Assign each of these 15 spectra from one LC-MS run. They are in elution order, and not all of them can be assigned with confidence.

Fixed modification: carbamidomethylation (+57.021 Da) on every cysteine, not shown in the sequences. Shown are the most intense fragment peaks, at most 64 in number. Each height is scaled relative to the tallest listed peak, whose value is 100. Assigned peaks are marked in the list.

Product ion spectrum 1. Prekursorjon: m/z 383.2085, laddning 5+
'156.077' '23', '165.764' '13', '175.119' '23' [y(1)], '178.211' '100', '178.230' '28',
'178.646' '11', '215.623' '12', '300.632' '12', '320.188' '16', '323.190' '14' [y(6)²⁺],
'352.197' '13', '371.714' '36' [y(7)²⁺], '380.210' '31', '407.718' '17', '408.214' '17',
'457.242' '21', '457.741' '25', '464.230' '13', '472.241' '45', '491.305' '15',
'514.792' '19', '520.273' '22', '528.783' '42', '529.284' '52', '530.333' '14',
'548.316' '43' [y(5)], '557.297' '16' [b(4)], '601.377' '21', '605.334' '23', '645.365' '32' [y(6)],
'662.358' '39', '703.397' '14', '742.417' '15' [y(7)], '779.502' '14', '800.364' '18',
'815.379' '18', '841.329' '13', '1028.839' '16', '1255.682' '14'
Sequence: K[+114.0429]KGEPHHELPPGSTKR, low, 50%; else KK[+114.0429]GEPHHELPPGSTKR, very low, 35%
Positional isomers that this scan does not fully resolve.
Protein: Cellular tumor antigen p53 (TP53, P04637)
Position in protein: 291-306

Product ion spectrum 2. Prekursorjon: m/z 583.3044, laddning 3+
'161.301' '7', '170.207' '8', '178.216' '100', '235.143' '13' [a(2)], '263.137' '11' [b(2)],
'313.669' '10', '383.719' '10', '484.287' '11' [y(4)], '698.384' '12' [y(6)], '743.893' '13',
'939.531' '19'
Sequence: YVK[+114.0429]TTGNATVDHLSK, low, 60%

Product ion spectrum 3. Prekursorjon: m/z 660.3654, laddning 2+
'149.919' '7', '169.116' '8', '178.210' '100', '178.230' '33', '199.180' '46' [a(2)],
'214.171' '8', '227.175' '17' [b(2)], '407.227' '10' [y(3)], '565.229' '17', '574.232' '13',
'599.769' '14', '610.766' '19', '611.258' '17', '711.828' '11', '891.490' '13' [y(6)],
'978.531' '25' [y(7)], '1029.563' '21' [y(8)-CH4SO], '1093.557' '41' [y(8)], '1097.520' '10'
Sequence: LLDSEIK[+114.0429]IM[+15.9949]K, high, 85%; else LLDSEIKIM[+15.9949]K[+114.0429], very low, 5%
Positional isomers that this scan does not fully resolve.
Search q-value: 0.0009
Protein: 26S proteasome regulatory subunit 6A (PSMC3, P17980)
Position in protein: 47-56
Order not shown by the fragments: E5-K7, I8-K10

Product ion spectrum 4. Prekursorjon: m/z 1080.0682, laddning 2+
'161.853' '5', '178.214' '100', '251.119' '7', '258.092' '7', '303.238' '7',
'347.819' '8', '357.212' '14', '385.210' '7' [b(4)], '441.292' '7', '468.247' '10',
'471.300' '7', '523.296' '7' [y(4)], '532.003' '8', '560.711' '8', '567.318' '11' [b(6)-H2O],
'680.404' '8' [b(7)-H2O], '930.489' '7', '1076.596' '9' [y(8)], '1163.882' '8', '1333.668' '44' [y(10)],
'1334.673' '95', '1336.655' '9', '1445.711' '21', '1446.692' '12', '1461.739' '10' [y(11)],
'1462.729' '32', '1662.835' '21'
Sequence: LGDVISIQPCPDVK[+114.0429]YGKR, moderate, 65%; else LGDVISIQPCPDVKYGK[+114.0429]R, very low, 25%
Positional isomers that this scan does not fully resolve.
Protein: Transitional endoplasmic reticulum ATPase (VCP, P55072)
Position in protein: 96-113

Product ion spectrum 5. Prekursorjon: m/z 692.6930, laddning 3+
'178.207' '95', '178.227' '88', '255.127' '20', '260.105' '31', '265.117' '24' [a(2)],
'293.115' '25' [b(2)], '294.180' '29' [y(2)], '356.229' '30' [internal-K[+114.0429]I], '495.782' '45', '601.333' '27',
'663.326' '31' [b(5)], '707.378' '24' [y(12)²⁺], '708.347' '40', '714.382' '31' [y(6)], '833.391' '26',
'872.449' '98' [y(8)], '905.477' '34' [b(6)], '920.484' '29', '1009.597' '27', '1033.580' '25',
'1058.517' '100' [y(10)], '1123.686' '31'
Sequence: YEKLEK[+114.0429]IGEGTYGTVFK, high, 85%
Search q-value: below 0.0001
Protein: Cyclin-dependent kinase 5 (CDK5, Q00535)
Position in protein: 4-20
Order not shown by the fragments: Y1-E2, K3-E5, G8-E9, G10-T11, Y12-V15, F16-K17

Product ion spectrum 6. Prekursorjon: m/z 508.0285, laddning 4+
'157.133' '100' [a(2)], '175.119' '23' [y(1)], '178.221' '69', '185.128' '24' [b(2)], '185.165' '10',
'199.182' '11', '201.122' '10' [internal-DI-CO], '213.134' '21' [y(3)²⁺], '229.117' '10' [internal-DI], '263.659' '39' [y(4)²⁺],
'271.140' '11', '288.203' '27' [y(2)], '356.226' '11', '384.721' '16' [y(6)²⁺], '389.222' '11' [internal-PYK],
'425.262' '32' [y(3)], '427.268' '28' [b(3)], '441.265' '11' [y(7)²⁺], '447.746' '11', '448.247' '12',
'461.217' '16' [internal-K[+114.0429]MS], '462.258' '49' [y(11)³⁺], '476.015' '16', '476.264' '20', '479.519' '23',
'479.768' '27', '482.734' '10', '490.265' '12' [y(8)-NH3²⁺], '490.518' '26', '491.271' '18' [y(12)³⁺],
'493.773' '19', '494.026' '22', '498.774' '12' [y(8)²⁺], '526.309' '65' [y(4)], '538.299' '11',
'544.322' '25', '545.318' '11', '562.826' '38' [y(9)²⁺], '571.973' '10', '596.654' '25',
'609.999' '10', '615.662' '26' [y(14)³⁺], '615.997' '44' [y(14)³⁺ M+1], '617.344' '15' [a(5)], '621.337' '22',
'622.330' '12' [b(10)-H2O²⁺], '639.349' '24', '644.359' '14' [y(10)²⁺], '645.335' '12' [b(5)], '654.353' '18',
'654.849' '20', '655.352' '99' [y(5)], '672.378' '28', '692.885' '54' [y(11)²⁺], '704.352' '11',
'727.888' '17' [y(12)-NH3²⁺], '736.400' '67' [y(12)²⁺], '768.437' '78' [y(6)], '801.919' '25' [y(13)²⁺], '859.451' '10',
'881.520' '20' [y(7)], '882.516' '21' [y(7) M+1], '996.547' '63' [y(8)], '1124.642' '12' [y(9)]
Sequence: ALK[+114.0429]MSPYKDILETHLR, very high, 99%
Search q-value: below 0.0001
Protein: DNA-dependent protein kinase catalytic subunit (PRKDC, P78527)
Position in protein: 1405-1420
Order not shown by the fragments: A1-L2

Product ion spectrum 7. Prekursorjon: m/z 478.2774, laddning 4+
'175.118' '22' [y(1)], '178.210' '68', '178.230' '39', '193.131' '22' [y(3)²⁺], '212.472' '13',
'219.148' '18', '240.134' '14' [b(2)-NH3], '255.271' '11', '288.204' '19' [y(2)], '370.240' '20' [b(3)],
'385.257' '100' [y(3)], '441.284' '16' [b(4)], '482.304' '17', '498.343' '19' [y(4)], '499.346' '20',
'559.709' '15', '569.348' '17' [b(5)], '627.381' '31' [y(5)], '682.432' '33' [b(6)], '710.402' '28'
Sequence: KQLAQIK[+114.0429]EMVELPLR, very high, 99%
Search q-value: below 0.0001
Protein: Transitional endoplasmic reticulum ATPase (VCP, P55072)
Position in protein: 211-225
Order not shown by the fragments: K1-L3, K7-V10

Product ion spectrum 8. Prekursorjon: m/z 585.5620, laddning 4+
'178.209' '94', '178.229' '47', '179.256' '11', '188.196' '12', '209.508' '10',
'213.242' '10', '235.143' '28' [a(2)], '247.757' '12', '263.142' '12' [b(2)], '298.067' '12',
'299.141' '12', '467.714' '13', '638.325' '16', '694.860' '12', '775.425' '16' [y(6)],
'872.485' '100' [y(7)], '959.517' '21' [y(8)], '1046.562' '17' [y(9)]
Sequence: YVASYLLAALGGNSSPSAK[+114.0429]DIK, low, 55%

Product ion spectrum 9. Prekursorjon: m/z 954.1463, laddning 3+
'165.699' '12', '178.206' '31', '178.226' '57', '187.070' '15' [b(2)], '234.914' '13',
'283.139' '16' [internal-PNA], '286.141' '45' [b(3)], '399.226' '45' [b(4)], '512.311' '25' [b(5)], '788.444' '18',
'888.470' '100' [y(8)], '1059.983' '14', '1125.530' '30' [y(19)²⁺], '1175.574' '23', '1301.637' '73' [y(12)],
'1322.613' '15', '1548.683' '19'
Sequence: DAVLLVFANK[+114.0429]QDMPNAMPVSELTDK, high, 90%
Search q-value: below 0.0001
Protein: ADP-ribosylation factor 5 (ARF5, P84085)
Position in protein: 118-142
Order not shown by the fragments: D1-A2, F7-M13, P14-M17, P18-K25

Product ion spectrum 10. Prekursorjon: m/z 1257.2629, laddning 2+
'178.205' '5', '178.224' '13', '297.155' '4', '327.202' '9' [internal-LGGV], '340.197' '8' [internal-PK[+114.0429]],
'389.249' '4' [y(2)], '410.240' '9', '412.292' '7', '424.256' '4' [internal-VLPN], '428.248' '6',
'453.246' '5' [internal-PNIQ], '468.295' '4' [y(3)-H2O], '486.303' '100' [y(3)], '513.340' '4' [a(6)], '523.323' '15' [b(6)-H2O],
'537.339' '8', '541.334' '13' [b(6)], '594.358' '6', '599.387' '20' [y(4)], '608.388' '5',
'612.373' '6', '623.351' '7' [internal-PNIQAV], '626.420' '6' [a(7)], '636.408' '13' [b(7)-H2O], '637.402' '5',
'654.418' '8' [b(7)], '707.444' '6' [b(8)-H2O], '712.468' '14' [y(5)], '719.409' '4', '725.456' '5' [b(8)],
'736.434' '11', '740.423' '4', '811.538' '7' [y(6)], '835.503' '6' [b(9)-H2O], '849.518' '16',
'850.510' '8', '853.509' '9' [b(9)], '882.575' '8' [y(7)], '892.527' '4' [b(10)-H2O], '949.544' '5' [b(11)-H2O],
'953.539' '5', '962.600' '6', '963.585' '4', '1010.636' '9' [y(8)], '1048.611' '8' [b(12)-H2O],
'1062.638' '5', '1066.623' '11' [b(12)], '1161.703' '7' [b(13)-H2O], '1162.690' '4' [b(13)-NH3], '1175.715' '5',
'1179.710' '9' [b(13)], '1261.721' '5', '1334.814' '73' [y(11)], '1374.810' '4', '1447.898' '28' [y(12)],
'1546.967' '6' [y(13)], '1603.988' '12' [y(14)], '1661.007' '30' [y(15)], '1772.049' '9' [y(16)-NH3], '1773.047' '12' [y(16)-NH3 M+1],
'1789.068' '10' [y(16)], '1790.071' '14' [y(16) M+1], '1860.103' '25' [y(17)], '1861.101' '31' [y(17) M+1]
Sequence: LLGGVTIAQGGVLPNIQAVLLPK[+114.0429]K, very high, 99%
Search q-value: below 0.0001
Order not shown by the fragments: L1-T6, P14-I16, K23-K24

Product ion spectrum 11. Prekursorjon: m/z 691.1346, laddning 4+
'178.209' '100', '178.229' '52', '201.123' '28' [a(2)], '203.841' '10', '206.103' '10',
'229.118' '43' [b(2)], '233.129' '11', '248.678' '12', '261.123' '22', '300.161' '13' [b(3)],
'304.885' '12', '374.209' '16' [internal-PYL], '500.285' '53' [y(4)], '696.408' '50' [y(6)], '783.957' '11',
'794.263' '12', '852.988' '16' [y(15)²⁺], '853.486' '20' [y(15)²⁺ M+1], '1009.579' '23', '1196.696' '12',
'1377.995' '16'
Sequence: DLAPYLPSVTPGLK[+114.0429]ASLLDPVPEVR, low, 60%

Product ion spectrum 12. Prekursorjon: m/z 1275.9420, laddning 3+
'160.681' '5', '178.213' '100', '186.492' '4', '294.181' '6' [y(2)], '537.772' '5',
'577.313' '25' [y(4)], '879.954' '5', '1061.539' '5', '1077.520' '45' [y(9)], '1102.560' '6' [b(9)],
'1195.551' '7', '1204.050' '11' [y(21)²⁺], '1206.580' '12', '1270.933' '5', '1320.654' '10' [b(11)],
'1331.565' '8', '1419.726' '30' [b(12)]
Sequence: K[+114.0429]IGYNPDTVAFVPISGWNGDNM[+15.9949]LEPSANMPWFK, low, 60%

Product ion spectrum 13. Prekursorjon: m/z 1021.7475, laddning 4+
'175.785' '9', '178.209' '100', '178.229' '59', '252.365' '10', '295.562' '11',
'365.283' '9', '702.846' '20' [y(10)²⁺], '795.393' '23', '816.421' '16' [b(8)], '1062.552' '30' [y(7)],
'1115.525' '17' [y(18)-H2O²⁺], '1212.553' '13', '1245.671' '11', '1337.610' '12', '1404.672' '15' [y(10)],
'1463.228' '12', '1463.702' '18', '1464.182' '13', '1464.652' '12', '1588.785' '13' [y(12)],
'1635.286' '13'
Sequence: IGYNPATVPFVPISGWHGDNMLEPSPNMPWFK[+114.0429]GWK, low, 55%; else IGYNPATVPFVPISGWHGDNMLEPSPNMPWFKGWK[+114.0429], very low, 5%
Positional isomers that this scan does not fully resolve.

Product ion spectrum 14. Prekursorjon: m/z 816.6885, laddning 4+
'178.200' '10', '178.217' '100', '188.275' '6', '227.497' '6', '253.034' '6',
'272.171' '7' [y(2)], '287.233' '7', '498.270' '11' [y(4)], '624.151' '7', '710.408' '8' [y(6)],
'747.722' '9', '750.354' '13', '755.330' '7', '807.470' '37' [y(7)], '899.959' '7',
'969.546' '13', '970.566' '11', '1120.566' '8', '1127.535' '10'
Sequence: TGTLTEDGLDVMGVVPLK[+114.0429]GQAFLPLVPEPR, low, 60%

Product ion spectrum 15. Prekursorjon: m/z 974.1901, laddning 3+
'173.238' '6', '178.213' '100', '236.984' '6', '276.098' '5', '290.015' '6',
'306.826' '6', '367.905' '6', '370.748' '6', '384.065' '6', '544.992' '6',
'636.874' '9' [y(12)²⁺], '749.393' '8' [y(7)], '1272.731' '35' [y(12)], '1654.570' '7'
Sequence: GTGK[+114.0429]WTAISALEYGVPVTLIGEAVFAR, low, 60%

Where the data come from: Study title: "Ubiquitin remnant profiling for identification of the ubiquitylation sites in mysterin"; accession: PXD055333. Derived from Homo sapiens. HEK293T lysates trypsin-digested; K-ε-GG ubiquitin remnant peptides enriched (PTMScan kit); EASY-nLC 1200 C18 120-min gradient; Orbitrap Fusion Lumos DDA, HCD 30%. Recorded for this sample: strain: HEK293T; material: cells; genotype: mysterin wild type overexpression; extract: K-ε-GG ubiquitin remnant peptide enrichment. Digestion was done with trypsin. The instrument was Orbitrap Fusion Lumos, and the fragmentation method was HCD.